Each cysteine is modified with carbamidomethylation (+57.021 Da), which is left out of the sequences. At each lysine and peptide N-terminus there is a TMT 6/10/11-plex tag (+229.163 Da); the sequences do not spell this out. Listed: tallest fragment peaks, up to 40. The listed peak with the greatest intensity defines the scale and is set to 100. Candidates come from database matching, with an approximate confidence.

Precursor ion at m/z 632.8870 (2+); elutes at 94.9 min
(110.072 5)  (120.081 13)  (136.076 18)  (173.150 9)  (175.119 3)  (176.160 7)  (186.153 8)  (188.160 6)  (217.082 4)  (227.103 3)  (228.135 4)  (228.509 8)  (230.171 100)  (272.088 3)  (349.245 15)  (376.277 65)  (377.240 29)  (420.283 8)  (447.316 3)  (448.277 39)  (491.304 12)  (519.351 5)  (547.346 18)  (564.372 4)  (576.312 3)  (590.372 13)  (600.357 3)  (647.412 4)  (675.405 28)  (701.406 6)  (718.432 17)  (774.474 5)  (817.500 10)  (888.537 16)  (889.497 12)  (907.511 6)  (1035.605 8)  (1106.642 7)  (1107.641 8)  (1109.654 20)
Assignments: 376.277 is y1 +K, 491.304 is y2 +D, 590.372 is y3 +V, 718.432 is y4 +Q, 817.500 is y5 +V, 888.537 is y6 +A, 377.240 is b1 +F, 448.277 is b2 +A, 547.346 is b3 +V, 675.405 is b4 +Q, 774.474 is b5 +V, 889.497 is b6 +D, 701.406 is y4-NH3, 349.245 is a1, 420.283 is a2, 519.351 is a3, 647.412 is a4, 228.135 is int VQ, 120.081 is imm. F, 230.171 is whole tag
Best match: FAVQVDK
ID confidence: 99%
Mass error: +0.1 ppm
Order not shown by the fragments: none

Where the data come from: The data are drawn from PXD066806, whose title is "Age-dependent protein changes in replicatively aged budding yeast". Origin (species): Saccharomyces cerevisiae. Sample details: strain: BY4743 (diploid); material: isolated nuclei. The sample was digested using trypsin. Recorded on Q Exactive.